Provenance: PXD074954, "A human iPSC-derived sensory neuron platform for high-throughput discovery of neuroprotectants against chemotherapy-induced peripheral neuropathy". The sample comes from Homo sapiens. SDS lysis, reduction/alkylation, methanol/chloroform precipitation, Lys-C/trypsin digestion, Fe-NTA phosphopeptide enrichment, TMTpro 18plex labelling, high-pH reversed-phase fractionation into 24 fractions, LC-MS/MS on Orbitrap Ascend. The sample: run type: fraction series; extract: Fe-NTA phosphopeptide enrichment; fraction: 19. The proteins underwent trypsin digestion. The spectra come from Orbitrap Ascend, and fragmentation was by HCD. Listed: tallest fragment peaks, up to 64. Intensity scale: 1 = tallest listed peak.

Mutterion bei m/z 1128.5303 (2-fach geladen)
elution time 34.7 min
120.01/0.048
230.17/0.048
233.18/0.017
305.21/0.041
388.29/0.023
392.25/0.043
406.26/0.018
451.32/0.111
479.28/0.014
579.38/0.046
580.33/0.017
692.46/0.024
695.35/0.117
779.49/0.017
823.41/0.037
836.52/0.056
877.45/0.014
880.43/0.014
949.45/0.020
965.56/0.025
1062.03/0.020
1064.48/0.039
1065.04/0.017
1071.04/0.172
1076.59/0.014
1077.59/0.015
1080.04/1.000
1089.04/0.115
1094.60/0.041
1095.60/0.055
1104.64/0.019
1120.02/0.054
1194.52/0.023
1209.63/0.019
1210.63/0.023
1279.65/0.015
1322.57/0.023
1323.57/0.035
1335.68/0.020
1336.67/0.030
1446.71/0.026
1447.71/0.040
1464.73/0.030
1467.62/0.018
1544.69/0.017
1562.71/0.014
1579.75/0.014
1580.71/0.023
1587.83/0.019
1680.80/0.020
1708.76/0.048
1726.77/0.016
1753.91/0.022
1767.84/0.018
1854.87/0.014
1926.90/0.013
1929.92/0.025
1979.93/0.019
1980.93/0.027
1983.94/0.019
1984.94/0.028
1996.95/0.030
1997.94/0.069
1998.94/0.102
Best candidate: (tmtpro)-SSTDQGS(ph)DEEGSLQK(tmtpro)
Assignment confidence: high, 99%
Next best: -
Molecular formula: C76[13C]14H149N20[15N]4O40P
Theoretical neutral mass: 2255.0452 Da
Error: +0.4 ppm
Explained intensity: 30%
Taxon: Homo sapiens
Observed mass: 2255.046 Da
Matched peaks:
305.21 tag ion
392.25 b1
451.32 y1
479.28 b2
579.38 y2
580.33 b3
692.46 y3
695.35 b4
779.49 y4
823.41 b5
836.52 y5
880.43 b6
949.45 b7-H3PO4
965.56 y6
1064.48 b8-H3PO4
1076.59 y7-H2O
1077.59 y7-H2O iso1
1094.60 y7
1095.60 y7 iso1
1120.02 p-NH3(2+)
1209.63 y8
1210.63 y8 iso1
1322.57 b10-H3PO4
1323.57 b10-H3PO4 iso1
1335.68 y10-H3PO4
1336.67 y10-H3PO4 iso1